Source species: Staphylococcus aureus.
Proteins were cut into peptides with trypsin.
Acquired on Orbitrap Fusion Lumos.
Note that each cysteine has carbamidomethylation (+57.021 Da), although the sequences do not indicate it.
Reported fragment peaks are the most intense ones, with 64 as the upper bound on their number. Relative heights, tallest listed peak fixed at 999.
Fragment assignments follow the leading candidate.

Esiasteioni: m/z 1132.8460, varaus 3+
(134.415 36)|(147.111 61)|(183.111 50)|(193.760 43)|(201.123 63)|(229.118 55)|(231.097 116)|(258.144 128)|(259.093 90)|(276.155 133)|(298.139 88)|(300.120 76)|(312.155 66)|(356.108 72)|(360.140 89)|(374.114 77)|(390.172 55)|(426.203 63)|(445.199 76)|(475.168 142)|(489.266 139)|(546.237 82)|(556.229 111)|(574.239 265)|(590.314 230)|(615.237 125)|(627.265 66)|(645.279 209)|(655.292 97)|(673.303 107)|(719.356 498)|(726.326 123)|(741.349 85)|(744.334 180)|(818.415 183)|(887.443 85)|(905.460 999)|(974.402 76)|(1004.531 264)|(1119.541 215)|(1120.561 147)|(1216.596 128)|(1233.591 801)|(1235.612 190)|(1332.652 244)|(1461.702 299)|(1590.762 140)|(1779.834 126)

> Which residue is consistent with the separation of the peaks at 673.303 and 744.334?
A residue mass of 71.037, that of alanine (A), matches the observed gap of 71.031.

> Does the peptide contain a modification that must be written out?
No, none.

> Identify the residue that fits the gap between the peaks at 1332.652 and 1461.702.
The separation is 129.050, consistent with glutamate (E) at residue mass 129.043.

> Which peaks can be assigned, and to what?
147.111 -> y1, 183.111 -> b2-H2O, 201.123 -> b2, 229.118 -> internal EV, 231.097 -> internal TE, 258.144 -> y2-H2O, 259.093 -> internal EE, 276.155 -> y2, 312.155 -> b3-H2O, 360.140 -> internal TEE, 475.168 -> internal TEED, 489.266 -> y4, 546.237 -> a5, 556.229 -> b5-H2O, 574.239 -> b5, 590.314 -> y5, 655.292 -> b6-H2O, 673.303 -> b6, 719.356 -> y6, 726.326 -> b7-H2O, 744.334 -> b7, 818.415 -> y7, 887.443 -> y8-H2O, 905.460 -> y8, 1004.531 -> y9, 1119.541 -> y10, 1233.591 -> y11, 1332.652 -> y12, 1461.702 -> y13, 1590.762 -> y14

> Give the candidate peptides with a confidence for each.
VTEEDVALEDADTTESTEEVNDVSVETNVEK
Confidence: 99%
Alternative assignments: none

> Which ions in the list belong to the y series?
y1, y2, y4, y5, y6, y7, y8, y9, y10, y11, y12, y13 and y14.

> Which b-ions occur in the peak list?
b2, b5, b6 and b7.